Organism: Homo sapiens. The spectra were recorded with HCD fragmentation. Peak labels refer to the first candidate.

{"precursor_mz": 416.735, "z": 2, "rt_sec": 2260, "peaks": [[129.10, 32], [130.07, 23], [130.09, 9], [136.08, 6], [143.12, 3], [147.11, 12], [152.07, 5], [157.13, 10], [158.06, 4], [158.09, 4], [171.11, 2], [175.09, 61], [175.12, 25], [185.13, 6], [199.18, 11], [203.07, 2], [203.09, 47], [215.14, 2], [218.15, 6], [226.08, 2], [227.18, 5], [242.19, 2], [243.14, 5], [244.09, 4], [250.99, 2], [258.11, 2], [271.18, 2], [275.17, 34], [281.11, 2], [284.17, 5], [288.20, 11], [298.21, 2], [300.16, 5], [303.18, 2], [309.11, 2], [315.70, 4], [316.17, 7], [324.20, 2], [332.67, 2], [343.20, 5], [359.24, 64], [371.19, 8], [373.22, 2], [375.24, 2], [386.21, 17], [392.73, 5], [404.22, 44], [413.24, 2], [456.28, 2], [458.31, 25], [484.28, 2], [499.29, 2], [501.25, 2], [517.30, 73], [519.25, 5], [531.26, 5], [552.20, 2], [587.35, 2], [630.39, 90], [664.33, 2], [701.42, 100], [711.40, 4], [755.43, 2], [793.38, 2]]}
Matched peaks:
- 147.11: y1
- 218.15: y2
- 275.17: y3
- 404.22: y4
- 517.30: y5
- 630.39: y6
- 315.70: y6^2+
- 701.42: y7
- 203.09: b2
- 316.17: b3
- 129.10: y1-18
- 130.09: y1-17
- 386.21: y4-18
- 499.29: y5-18
- 175.09: a2
- 157.13: internal-AI-28
- 185.13: internal-AI
- 199.18: internal-II-28
- 215.14: internal-IE-28
- 227.18: internal-II
- 243.14: internal-IE
- 258.11: internal-EGA
- 298.21: internal-AII
- 300.16: internal-IEG
- 371.19: internal-IEGA
- 413.24: internal-IIEG
Matches:
1. MAIIEGAK (secure)
Chemical formula: C36H65N9O11S | Calculated monoisotopic mass: 831.4524 Da | From protein: Tyrosine-protein phosphatase non-receptor type 2 (PTPN2, P17706) | Residues: 270-277 | Protein's organism: Homo sapiens | Precursor neutral mass: 831.455 Da